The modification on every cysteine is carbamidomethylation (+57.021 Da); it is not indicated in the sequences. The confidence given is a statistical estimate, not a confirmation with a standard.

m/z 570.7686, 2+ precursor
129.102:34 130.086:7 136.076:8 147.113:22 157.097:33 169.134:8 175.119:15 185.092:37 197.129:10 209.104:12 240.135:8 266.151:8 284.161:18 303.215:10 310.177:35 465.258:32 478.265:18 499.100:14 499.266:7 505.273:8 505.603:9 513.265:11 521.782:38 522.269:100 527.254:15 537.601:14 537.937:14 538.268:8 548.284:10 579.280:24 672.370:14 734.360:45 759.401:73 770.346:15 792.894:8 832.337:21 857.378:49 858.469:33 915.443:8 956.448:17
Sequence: SPVSSQQS(ph)LK, 0.85 / SPVSS(ph)QQSLK, 0.10
The doubt is over which residue is modified.
PTMs: phosphorylation on S8
Chemical formula: C44H78N13O20P
Theoretical neutral mass: 1139.5224 Da
Cleavages seen: 5 of 9
Observed mass: 1139.523 Da
Identified fragments, taking the likeliest candidate: 147.113 -> y1, 770.346 -> y6, 857.378 -> y7, 956.448 -> y8, 527.254 -> y9^2+, 185.092 -> b2, 284.161 -> b3, 129.102 -> y1-H2O, 130.086 -> y1-NH3, 672.370 -> y6-H3PO4, 759.401 -> y7-H3PO4, 858.469 -> y8-H3PO4, 478.265 -> y9-H3PO4^2+, 266.151 -> b3-H2O, 157.097 -> a2, 521.782 -> prec-H3PO4^2+, 169.134 -> int PV-CO, 197.129 -> int PV

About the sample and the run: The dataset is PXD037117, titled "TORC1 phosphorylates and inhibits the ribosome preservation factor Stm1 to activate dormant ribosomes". The study's record names Saccharomyces cerevisiae and Homo sapiens. Instrument of acquisition: Orbitrap Fusion Lumos.